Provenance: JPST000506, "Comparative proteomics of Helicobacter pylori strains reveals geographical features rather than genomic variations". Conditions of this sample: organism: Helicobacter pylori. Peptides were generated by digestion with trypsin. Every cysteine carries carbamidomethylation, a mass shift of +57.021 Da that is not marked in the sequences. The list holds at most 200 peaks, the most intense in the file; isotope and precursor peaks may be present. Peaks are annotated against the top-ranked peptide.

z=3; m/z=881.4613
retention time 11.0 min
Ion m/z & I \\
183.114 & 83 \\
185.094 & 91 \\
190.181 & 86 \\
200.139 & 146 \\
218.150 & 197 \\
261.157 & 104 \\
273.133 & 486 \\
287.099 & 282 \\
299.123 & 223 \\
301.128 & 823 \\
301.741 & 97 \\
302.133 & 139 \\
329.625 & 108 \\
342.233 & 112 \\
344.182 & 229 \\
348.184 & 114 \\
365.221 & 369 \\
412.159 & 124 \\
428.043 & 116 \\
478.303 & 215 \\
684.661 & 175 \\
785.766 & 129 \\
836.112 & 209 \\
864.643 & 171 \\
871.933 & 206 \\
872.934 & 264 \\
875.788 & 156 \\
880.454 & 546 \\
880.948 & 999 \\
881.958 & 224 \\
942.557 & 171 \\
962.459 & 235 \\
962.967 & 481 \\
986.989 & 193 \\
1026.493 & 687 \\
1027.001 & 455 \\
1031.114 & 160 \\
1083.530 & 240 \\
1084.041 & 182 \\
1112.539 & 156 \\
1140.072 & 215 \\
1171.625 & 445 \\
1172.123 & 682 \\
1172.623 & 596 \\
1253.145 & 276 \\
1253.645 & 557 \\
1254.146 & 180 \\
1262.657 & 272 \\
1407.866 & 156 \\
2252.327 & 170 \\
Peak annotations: 218.15: y2 +AK; 365.22: y3 +F; 183.11: y3++; 478.30: y4 +L; 1171.63: y20++; 1253.15: y21++ +Y; 301.13: b2 +HY; 962.46: b16++; 1026.49: b17++ +Q; 200.14: y2-H2O; 412.16: b3-H2O; 273.13: a2; 875.79: precursor-NH3+++; 302.13: b2 M+1; 962.97: b16++ M+1; 1027.00: b17++ M+1; 1172.12: y20++ M+1; 1172.62: y20++ M+2; 1253.65: y21++ M+1; 1254.15: y21++ M+2
First choice: HYEDLSEKISRVMTYAQLLFAK - 90%
Modifications: none
Elemental formula: C120H188N30O35S
Calculated monoisotopic mass: 2641.3574 Da
Matched intensity: 53%
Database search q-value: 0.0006
Organism: Helicobacter pylori
Observed mass: 2641.362 Da